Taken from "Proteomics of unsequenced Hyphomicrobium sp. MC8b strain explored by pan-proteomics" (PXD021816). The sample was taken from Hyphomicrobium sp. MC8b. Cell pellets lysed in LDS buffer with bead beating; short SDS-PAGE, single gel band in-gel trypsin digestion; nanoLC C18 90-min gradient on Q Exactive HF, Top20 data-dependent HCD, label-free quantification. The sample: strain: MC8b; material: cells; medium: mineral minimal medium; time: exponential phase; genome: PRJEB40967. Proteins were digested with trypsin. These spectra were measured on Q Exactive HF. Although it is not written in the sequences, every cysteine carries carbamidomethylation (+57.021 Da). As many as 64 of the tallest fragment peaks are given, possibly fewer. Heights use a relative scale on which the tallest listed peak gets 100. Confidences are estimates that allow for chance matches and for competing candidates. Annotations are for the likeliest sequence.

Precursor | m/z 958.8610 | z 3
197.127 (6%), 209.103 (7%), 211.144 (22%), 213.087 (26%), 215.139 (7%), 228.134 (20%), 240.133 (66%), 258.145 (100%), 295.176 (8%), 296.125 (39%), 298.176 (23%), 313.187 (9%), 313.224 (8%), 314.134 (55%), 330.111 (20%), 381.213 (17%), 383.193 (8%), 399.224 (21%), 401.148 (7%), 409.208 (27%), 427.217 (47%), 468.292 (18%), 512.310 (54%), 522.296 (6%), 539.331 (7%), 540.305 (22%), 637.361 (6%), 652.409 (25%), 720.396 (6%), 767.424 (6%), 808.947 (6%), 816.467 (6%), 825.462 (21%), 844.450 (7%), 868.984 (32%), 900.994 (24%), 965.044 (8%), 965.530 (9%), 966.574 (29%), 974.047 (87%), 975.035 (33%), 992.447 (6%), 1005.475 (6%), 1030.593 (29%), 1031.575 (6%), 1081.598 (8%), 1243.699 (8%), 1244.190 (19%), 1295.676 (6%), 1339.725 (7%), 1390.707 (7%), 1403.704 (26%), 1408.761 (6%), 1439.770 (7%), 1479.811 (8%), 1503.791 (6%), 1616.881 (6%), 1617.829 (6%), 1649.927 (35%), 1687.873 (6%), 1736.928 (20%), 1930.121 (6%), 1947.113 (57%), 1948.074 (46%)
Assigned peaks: y4 at 468.292; y5 +A at 539.331; y6 +L at 652.409; y9 +KAD at 966.574; y10 +D at 1081.598; y13 +TEK at 1439.770; y13(2+) at 720.396; y15 +PL at 1649.927; y15(2+) at 825.462; y16 +S at 1736.928; y16(2+) at 868.984; y18 +PI at 1947.113; y18(2+) at 974.047; y19(2+) +L at 1030.593; y23(2+) at 1243.699; b3 +GIS at 258.145; y3-H2O at 313.224; y5-NH3 at 522.296; y15-H2O(2+) at 816.467; y18-H2O(2+) at 965.044; y18-NH3(2+) at 965.530; b3-H2O at 240.133; int(TL-H2O) at 197.127; int(AH) at 209.103; int(LP) at 211.144; int(PD) at 213.087; int(TL) at 215.139; int(PDT-H2O) at 296.125; int(PIS) at 298.176; int(PDT) at 314.134; int(SPLT) at 399.224; int(PDTL) at 427.217; int(PDTLL) at 540.305; y23(2+) isotope at 1244.190
First choice: GISMPDTLLPISPLTEKDKADLAHALK
Reliability: probable, 90%
Also possible: none found
Mods: none | Molecular formula: C128H216N32O40S | Calculated monoisotopic mass: 2873.5572 Da | Explained intensity: 69% | Cleavages seen: 12 of 26 | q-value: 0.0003 | Residues the ladder does not order: G1-S3, P5-L8, P10-I11, P13-L14, T15-K17, K19-D21, H24-K27